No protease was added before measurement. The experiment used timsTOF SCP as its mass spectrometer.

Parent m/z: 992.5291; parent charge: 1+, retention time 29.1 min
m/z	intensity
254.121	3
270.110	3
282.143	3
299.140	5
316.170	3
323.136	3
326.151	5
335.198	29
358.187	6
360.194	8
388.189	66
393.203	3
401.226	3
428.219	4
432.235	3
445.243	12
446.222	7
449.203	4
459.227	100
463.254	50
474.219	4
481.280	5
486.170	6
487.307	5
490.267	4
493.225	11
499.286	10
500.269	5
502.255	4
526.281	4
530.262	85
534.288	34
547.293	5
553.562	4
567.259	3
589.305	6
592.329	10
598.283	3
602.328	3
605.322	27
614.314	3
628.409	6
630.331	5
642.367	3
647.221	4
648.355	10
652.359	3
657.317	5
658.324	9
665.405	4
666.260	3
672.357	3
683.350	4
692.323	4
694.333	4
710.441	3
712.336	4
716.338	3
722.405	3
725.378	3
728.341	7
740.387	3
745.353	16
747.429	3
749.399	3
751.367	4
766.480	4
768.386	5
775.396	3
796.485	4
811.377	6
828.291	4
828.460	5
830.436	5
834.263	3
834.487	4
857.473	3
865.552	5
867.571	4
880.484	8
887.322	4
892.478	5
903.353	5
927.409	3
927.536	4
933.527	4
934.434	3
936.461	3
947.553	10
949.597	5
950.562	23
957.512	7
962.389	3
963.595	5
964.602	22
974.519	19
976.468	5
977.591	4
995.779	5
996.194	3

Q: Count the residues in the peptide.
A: The peptide is 9 residues long.

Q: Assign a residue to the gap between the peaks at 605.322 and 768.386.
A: Spacing 163.064 -> tyrosine (Y), residue mass 163.063.

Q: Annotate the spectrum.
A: 335.20 = y3+; 463.25 = y4+; 534.29 = y5+; 605.32 = y6+; 768.39 = y7+; 388.19 = b3+; 459.23 = b4+; 530.26 = b5+; 658.32 = b6+; 745.35 = b7+; 445.24 = y4-H2O+; 446.22 = y4-NH3+; 751.37 = y7-NH3+; 728.34 = b7-NH3+; 360.19 = a3+; 630.33 = a6+

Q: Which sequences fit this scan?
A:
  (pyro)-QLYAAQSTK	90%

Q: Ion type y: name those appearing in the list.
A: y3, y4, y5, y6 and y7.

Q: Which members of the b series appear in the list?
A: b3, b4, b5, b6 and b7.